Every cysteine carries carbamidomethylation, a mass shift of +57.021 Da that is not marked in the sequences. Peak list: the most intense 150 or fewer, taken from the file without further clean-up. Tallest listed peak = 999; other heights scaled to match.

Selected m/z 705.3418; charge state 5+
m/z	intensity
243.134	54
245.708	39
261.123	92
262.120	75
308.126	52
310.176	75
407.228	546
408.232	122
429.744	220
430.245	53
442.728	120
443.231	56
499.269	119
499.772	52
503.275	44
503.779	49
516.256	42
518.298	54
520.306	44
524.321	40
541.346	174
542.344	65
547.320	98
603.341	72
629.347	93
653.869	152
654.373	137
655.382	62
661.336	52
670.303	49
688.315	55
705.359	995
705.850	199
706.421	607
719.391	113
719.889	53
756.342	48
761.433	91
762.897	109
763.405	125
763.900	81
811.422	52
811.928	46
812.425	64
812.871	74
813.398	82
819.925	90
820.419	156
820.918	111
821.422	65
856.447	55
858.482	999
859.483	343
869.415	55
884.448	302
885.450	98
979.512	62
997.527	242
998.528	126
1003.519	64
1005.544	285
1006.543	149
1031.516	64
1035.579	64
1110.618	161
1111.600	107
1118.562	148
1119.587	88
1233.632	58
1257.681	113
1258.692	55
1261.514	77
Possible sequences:
1) LSYGSSGSGSSMHLSGELFNSMTGLHIQHIPYK (highly likely)
Molecular formula: C154H236N42O49S2; Monoisotopic mass: 3521.6708 Da; Explained intensity: 27%; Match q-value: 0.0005; Organism: Cupriavidus metallidurans; Residues whose order the peaks leave open: L1-F19, G24-L25, H26-H29, Y32-K33
Assignments: 407.228 y3; 884.448 y15-H2O²⁺; 820.419 y14²⁺ iso1; 653.869 y11²⁺; 654.373 y11²⁺ iso1; 763.405 y13²⁺ iso1; 408.232 y3 iso1; 719.391 y12²⁺; 820.918 y14²⁺ iso2; 762.897 y13²⁺; 819.925 y14²⁺; 763.900 y13²⁺ iso2; 310.176 y2; 603.341 y10²⁺; 821.422 y14²⁺ iso3; 812.425 y14-NH3²⁺ iso2; 1035.579 y8; 518.298 y8²⁺; 719.889 y12²⁺ iso1; 811.422 y14-NH3²⁺; 308.126 SYG internal; 811.928 y14-NH3²⁺ iso1; 520.306 y4
Probably co-isolated: KPGSSPSTAALLFPGYPGVLR [z=3] - 541.346 y5; 761.433 y7; 858.482 y8; 997.527 b11; 1110.618 b12; 1257.681 b13

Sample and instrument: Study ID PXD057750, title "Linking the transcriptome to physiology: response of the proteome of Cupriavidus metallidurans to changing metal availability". The sample under study is from Cupriavidus metallidurans CH34. The sample: medium: Tris-buffered mineral salt medium with sodium gluconate. Peptides were produced with trypsin as the protease. The instrument in this experiment was Orbitrap Exploris 480; ions were fragmented by HCD.